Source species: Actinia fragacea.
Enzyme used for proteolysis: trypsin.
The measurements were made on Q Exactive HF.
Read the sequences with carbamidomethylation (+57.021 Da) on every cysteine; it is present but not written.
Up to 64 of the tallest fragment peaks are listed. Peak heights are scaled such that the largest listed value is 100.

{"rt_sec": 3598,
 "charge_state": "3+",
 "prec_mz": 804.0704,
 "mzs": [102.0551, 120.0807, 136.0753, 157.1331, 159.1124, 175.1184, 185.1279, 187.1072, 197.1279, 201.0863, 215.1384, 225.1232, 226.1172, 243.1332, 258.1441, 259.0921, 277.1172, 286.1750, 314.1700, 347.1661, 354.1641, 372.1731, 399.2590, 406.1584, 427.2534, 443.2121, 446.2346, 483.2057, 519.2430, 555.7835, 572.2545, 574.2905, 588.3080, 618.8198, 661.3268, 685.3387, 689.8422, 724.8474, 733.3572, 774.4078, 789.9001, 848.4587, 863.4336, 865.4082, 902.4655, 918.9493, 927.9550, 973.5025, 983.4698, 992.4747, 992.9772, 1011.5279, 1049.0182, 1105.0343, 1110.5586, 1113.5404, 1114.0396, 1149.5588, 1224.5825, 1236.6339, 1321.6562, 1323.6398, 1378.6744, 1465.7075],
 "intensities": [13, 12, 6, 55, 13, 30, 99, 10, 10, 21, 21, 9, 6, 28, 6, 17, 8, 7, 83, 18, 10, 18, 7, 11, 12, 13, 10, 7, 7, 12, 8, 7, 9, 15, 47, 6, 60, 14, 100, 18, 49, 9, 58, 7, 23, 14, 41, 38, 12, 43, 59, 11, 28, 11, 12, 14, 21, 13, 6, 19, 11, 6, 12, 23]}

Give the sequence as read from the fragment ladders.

Precursor m/z 804.0704, charge 3+, neutral mass 2409.189 Da.

y ladder (C-terminus first), start = water + proton (19.018):
y1 175.1184: +156.1006 = R
y3 347.1661: +172.0477 = a gap that may be D + G (this step gives no order)
y4 446.2346: +99.0685 = V
y5 574.2905: +128.0559 = Q
y6 661.3268: +87.0363 = S
y7 774.4078: +113.0810 = L/I
y8 902.4655: +128.0577 = Q
y9 973.5025: +71.0370 = A
y10 1110.5586: +137.0561 = H
y12 1321.6562: +211.0976 = a gap that may be N + P (this step gives no order)
y13 1378.6744: +57.0182 = G
y14 1465.7075: +87.0331 = S
Gap from the last y ion to MH+: 944.49 = a gap, left open

We read the b series from the N-terminus, starting from a proton (1.007):
b2 185.1279: +184.1206 = a gap that may be A + L/I (this step gives no order)
b3 314.1700: +129.0421 = E
b4 427.2534: +113.0834 = L/I
b6 685.3387: +258.0853 = a mass that would fit E + E

The complement of y 1465.7075 lies 260.16 from b 685.3387: a gap that may be F + L/I (this step gives no order)

Together the steps give [gap 184.1206]EL[gap 258.0853][gap 260.16]SG[gap 211.0976]HAQLSQV[gap 172.0477]R, with each open stretch written as its mass. Read L as L or I.

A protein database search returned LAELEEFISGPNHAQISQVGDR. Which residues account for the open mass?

- LA: calculated 184.121, observed 184.1206
- EE: calculated 258.085, observed 258.0853
- FI: calculated 260.152, observed 260.16
- PN: calculated 211.096, observed 211.0976
- GD: calculated 172.048, observed 172.0477
Its calculated mass is 2409.192 Da, and the precursor gives 2409.189.

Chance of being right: 99%
Marked peaks: y1 +R (175.1184), y3 +GD (347.1661), y4 +V (446.2346), y5 +Q (574.2905), y6 +S (661.3268), y7 +I (774.4078), y8 +Q (902.4655), y9 +A (973.5025), y10 +H (1110.5586), y10++ (555.7835), y12 +PN (1321.6562), y13 +G (1378.6744), y13++ (689.8422), y14 +S (1465.7075), y14++ (733.3572), y15++ +I (789.9001), y16++ +F (863.4336), y17++ +E (927.9550), y18++ +E (992.4747), y19++ +L (1049.0182), y20++ +E (1113.5404), b2 +LA (185.1279), b3 +E (314.1700), b4 +L (427.2534), b6 +EE (685.3387), b17++ (918.9493), y14-NH3++ (724.8474), y18-H2O++ (983.4698), y20-NH3++ (1105.0343), a2 (157.1331), a3 (286.1750), a4 (399.2590), int AE (201.0863), int EL-CO (215.1384), int EL-H2O (225.1232), int EL (243.1332), int EE (259.0921), int EF (277.1172), int ELE-H2O (354.1641), int ELE (372.1731), int EEF (406.1584), int AELE (443.2121), int LEEF (519.2430), imm(E) (102.0551), imm(F) (120.0807), y18++ 13C (992.9772), y20++ 13C (1114.0396)
Another precursor seems to contribute: SVANPQYFLGIEGGR (2+, m/z 804.41): b2 (187.1072), b3 (258.1441), y6 (588.3080), y8 (848.4587), y9 (1011.5279), y11 (1236.6339)